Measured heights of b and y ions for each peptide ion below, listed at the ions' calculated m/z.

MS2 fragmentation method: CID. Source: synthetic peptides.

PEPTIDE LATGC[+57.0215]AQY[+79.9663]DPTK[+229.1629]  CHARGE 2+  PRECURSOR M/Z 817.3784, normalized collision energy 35
-----
{286.176, 3} [b3];
{343.198, 5} [b4];
{376.276, 29} [y1];
{477.323, 5} [y2];
{503.228, 7} [b5];
{530.749, 5} [y6++];
{566.268, 7} [y7++];
{574.265, 100} [b6];
{646.283, 20} [y8++];
{674.794, 20} [y9++];
{689.403, 51} [y4];
{702.324, 25} [b7];
{725.318, 65} [y10++];
{760.836, 28} [y11++];
{932.433, 42} [y5];
{945.354, 18} [b8];
{1060.491, 42} [y6];
{1131.528, 23} [y7];
{1157.433, 2} [b10];
{1258.481, 8} [b11];
{1291.559, 2} [y8];
{1348.581, 2} [y9]
-----

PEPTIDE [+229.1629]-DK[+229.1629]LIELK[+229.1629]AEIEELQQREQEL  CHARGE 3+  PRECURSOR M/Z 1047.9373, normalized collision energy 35
-----
{345.197, 11} [b1];
{408.273, 2} [b3++];
{464.815, 2} [b4++];
{465.736, 2} [y7++];
{529.337, 9} [b5++];
{585.879, 5} [b6++];
{586.799, 5} [y9++];
{674.347, 25} [y5];
{702.455, 14} [b2];
{764.508, 91} [b7++];
{772.384, 5} [y12++];
{800.026, 73} [b8++];
{802.405, 14} [y6];
{815.539, 20} [b3];
{864.547, 100} [b9++];
{921.089, 68} [b10++];
{928.623, 30} [b4];
{930.464, 36} [y7];
{985.611, 61} [b11++];
{986.531, 64} [y14++];
{1043.548, 5} [y8];
{1050.132, 27} [b12++];
{1057.666, 55} [b5];
{1106.674, 27} [b13++];
{1107.594, 34} [y16++];
{1164.136, 9} [y17++];
{1170.750, 100} [b6];
{1172.591, 61} [y9];
{1220.678, 9} [y18++];
{1234.733, 20} [b15++];
{1301.633, 52} [y10];
{1312.783, 14} [b16++];
{1377.304, 5} [b17++];
{1399.307, 23} [y19++];
{1414.717, 68} [y11];
{1441.334, 5} [b18++];
{1528.008, 5} [b7];
{1543.760, 23} [y12];
{1599.045, 2} [b8];
{1614.797, 34} [y13];
{1972.055, 5} [y14]
-----

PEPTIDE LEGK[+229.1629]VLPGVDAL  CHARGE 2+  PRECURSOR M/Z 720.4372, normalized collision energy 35
-----
{483.813, 1} [b7++];
{512.324, 2} [b8++];
{561.858, 26} [b9++];
{571.309, 95} [y6];
{599.374, 3} [y10++];
{619.371, 18} [b10++];
{654.890, 69} [b11++];
{657.413, 3} [b4];
{663.895, 7} [y11++];
{684.393, 11} [y7];
{756.482, 13} [b5];
{869.566, 100} [b6];
{966.619, 1} [b7];
{1023.640, 1} [b8];
{1122.708, 3} [b9]
-----

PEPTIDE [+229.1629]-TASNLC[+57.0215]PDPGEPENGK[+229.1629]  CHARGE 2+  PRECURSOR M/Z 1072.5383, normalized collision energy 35
-----
{376.276, 1} [y1];
{402.255, 2} [b2];
{433.297, 3} [y2];
{489.287, 3} [b3];
{547.340, 6} [y3];
{586.293, 1} [y9++];
{603.330, 11} [b4];
{716.414, 15} [b5];
{773.435, 41} [y5];
{876.445, 37} [b6];
{902.478, 3} [y6];
{959.500, 1} [y7];
{973.497, 1} [b7];
{1056.552, 86} [y8];
{1088.524, 100} [b8];
{1171.579, 2} [y9];
{1242.599, 2} [b10];
{1268.632, 23} [y10];
{1371.641, 18} [b11];
{1428.663, 7} [y11];
{1541.747, 2} [y12];
{1597.737, 2} [b13];
{1655.790, 1} [y13];
{1742.822, 1} [y14]
-----

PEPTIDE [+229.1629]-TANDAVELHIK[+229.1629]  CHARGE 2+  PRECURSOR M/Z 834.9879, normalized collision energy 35
-----
{331.218, 8} [b1];
{376.276, 46} [y1];
{402.255, 7} [b2];
{434.776, 1} [y5++];
{489.360, 55} [y2];
{516.298, 13} [b3];
{519.829, 3} [y7++];
{577.343, 2} [y8++];
{590.812, 4} [b9++];
{626.419, 42} [y3];
{631.325, 100} [b4];
{634.364, 4} [y9++];
{647.354, 2} [b10++];
{669.883, 4} [y10++];
{702.362, 28} [b5];
{739.503, 41} [y4];
{801.430, 42} [b6];
{868.545, 20} [y5];
{930.473, 49} [b7];
{967.614, 12} [y6];
{1038.651, 87} [y7];
{1043.557, 51} [b8];
{1153.678, 10} [y8];
{1180.616, 45} [b9];
{1267.721, 12} [y9];
{1293.700, 18} [b10];
{1338.758, 8} [y10]
-----

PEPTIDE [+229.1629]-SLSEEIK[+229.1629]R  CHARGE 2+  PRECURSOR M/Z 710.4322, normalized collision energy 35
-----
{317.202, 35} [b1];
{387.755, 8} [y4++];
{430.286, 30} [b2];
{452.277, 3} [y5++];
{495.793, 6} [y6++];
{517.318, 21} [b3];
{532.377, 25} [y2];
{552.335, 12} [y7++];
{623.376, 95} [b7++];
{645.461, 78} [y3];
{646.361, 100} [b4];
{774.503, 64} [y4];
{775.404, 98} [b5];
{888.488, 24} [b6];
{903.546, 18} [y5];
{990.578, 43} [y6];
{1103.662, 29} [y7];
{1245.745, 63} [b7]
-----

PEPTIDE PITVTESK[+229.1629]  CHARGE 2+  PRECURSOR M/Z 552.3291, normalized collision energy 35
-----
{211.144, 13} [b2];
{312.192, 21} [b3];
{347.203, 4} [y4++];
{376.276, 36} [y1];
{411.260, 20} [b4];
{447.261, 12} [y6++];
{463.308, 73} [y2];
{503.803, 7} [y7++];
{512.308, 17} [b5];
{592.350, 47} [y3];
{641.350, 22} [b6];
{693.398, 100} [y4];
{728.383, 9} [b7];
{792.466, 25} [y5];
{893.514, 55} [y6]
-----

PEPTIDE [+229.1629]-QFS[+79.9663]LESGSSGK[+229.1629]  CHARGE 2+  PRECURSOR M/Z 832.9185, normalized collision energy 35
-----
{332.695, 3} [y5++];
{358.229, 31} [b1];
{376.276, 36} [y1];
{433.297, 15} [y2];
{497.274, 4} [y8++];
{505.297, 26} [b2];
{520.329, 16} [y3];
{607.361, 17} [y4];
{654.308, 3} [y10++];
{664.383, 32} [y5];
{672.296, 16} [b3];
{751.415, 82} [y6];
{785.380, 100} [b4];
{880.457, 24} [y7];
{914.422, 34} [b5];
{993.541, 62} [y8];
{1001.454, 2} [b6];
{1058.476, 3} [b7];
{1145.508, 1} [b8];
{1160.540, 10} [y9];
{1232.540, 1} [b9];
{1289.561, 5} [b10];
{1307.608, 9} [y10]
-----